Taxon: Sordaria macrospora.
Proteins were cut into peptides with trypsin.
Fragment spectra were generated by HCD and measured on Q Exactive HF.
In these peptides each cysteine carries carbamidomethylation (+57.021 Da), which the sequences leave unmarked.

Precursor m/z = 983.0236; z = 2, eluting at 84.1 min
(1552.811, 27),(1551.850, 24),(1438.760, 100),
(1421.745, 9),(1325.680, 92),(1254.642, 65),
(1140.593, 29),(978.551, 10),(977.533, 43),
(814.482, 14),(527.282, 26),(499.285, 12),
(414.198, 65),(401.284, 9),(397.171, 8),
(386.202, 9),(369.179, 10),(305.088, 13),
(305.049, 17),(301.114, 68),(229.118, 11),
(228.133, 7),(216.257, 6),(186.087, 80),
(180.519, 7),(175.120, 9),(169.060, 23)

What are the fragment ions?
169.060 = b(2)-NH3, 175.120 = y(1), 186.087 = b(2), 229.118 = int(DL), 301.114 = b(3), 386.202 = a(4), 397.171 = b(4)-NH3, 401.284 = y(3), 414.198 = b(4), 499.285 = a(5), 527.282 = b(5), 814.482 = y(7), 977.533 = y(8), 1140.593 = y(9), 1254.642 = y(10), 1325.680 = y(11), 1421.745 = y(12)-NH3, 1438.760 = y(12), 1551.850 = y(13)

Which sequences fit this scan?
#1 NADLILANYYANEVLLR [secure, 99%]

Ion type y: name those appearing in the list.
y1, y3, y7, y8, y9, y10, y11, y12 and y13.

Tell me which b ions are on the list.
b2, b3, b4 and b5.

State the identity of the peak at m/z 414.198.
m/z 414.198 is identified as b(4), representing the first 4 residues (NADL), charge 1+.

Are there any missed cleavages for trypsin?
Count: 0.